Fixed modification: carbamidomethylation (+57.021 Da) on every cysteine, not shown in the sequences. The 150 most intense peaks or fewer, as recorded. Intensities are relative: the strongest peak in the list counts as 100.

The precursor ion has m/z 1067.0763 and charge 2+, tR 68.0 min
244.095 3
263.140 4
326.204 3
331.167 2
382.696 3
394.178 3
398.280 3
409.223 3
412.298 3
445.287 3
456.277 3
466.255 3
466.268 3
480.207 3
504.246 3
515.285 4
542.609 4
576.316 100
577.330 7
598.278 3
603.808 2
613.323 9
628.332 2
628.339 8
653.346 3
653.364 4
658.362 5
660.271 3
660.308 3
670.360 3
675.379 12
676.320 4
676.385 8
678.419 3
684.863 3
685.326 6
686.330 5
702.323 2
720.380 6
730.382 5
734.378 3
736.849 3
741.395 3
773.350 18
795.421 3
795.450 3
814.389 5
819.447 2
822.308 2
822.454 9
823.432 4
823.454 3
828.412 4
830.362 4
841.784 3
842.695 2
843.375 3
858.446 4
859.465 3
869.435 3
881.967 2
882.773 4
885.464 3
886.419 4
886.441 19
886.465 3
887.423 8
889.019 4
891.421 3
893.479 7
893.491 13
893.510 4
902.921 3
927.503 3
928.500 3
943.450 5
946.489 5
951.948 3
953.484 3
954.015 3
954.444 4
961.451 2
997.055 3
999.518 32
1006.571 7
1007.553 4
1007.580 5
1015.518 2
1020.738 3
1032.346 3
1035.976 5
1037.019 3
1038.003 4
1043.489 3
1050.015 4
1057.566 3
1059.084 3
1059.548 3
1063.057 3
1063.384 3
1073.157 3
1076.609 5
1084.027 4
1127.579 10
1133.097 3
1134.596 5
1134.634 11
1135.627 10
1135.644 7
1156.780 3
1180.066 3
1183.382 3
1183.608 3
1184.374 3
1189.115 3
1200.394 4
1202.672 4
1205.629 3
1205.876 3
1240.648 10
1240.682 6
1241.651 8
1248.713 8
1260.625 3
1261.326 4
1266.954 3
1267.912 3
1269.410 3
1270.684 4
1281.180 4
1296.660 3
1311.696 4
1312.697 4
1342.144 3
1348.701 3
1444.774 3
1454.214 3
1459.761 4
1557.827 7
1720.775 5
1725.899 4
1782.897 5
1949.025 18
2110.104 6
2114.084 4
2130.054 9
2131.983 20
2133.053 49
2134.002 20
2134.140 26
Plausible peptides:
1) AIIGEECIIGALAFVPANFK	99%
Mods: only the fixed ones; Monoisotopic mass: 2132.1340 Da; Precursor mass error: +1.9 ppm; Share of listed intensity explained: 36%; Protein match: Transferase hexapeptide repeat family protein (D1632_04605, A0A3M7LEE9); Protein positions: 107-126; Measured neutral mass: 2132.138 Da
Matched peaks:
576.316 → y5+
999.518 → b9+
886.441 → b8+
773.350 → b7+
1949.025 → y18+
893.491 → y8+
675.379 → y6+
1134.634 → y11+
1127.579 → b11+
1240.648 → b12+
613.323 → b6+
822.454 → y7+
1241.651 → b12+ iso1
676.385 → y6+ iso1
1006.571 → y9+
1135.644 → y11+ iso1
1557.827 → b15+
1007.580 → y9+ iso1
658.362 → y6-NH3+
1311.696 → b13+
1312.697 → b13+ iso1
466.268 → b5-H2O+
823.454 → y7+ iso1

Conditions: Species sampled: Chryseobacterium nematophagum. The sample: material: culture supernatant (secreted proteins); time: overnight culture; extract: TCA precipitation. Digestion was done with trypsin. MS used: timsTOF HT.